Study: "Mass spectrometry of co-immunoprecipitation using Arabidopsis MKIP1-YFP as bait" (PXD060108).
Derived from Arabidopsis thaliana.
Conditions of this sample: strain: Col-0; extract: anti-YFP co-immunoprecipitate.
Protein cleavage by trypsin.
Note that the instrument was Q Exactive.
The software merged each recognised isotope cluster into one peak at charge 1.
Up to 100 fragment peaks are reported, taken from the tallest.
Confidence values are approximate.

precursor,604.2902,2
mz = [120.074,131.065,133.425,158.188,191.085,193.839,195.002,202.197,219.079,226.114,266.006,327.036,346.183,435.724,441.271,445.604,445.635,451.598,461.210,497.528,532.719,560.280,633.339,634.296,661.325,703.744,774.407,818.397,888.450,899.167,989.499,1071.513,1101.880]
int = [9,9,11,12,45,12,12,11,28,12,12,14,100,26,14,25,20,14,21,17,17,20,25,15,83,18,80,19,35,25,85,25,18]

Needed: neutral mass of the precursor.
That works out to 1206.566 Da: (m/z − 1.00728) × 2.

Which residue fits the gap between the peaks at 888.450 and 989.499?
For a gap of 101.049, the match is threonine (T), with residue mass 101.048.

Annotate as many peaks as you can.
346.183 (y3+) | 461.210 (y4+) | 560.280 (y5+) | 661.325 (y6+) | 774.407 (y7+) | 888.450 (y8+) | 989.499 (y9+) | 219.079 (b2+) | 435.724 (y8-H2O++) | 191.085 (a2+)

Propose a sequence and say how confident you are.
M(+15.99)ATNLTVDGNR - firm

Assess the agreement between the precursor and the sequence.
With a calculated m/z of 604.2904, the error comes to -0.4 ppm.

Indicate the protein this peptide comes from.
(thale cress) hypothetical protein (AT9943_LOCUS21802, A0A7G2FJ54), residues 402 to 412 (shared; other genes: 4).

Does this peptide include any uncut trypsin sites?
None.